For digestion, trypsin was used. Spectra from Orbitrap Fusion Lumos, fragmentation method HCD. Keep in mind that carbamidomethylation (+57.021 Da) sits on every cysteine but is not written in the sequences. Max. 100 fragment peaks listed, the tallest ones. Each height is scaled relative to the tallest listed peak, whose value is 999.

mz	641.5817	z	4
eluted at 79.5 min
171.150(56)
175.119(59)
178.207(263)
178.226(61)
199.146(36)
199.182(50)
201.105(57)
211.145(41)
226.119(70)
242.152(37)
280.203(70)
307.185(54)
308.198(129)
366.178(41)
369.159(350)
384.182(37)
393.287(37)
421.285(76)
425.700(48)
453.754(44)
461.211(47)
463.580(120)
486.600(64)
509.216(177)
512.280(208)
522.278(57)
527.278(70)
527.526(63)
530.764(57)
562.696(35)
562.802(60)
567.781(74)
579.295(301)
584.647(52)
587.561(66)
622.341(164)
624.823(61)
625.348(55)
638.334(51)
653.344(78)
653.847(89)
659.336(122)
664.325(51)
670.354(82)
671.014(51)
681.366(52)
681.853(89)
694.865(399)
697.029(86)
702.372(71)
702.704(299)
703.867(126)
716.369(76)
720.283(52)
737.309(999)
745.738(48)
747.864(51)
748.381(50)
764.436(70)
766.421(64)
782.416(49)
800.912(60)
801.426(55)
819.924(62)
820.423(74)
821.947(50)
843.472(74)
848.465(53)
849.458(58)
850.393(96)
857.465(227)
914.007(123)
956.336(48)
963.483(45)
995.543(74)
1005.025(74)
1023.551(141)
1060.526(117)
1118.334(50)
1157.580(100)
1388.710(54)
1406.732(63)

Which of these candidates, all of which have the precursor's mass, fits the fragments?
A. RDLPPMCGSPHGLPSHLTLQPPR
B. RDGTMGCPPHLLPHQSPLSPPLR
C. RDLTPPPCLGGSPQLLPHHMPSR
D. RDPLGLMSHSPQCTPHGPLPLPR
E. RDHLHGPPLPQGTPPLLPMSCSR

RDHLHGPPLPQGTPPLLPMSCSR, listed as E.

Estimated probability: 0.99
Assignments: 737.309: y6 | 694.865: b13-H2O(2+) | 369.159: y6(2+) | 579.295: y10(2+) | 857.465: b16(2+) | 512.280: b9(2+) | 509.216: y4 | 1023.551: b9 | 308.198: internal PPL | 703.867: b13(2+) | 914.007: b17(2+) | 659.336: b5 | 1060.526: y9 | 1157.580: y10 | 850.393: y7 | 653.847: b12(2+) 13C | 653.344: b12(2+) | 716.369: b6 | 421.285: internal PPLL | 226.119: internal PQ | 1406.732: b13 | 800.912: b15(2+) | 175.119: y1 | 522.278: b4 | 530.764: y9(2+) | 1388.710: b13-H2O | 848.465: b16-H2O(2+) | 720.283: y6-NH3 | 425.700: y7(2+) | 963.483: y8 | 366.178: internal DHL | 211.145: internal PL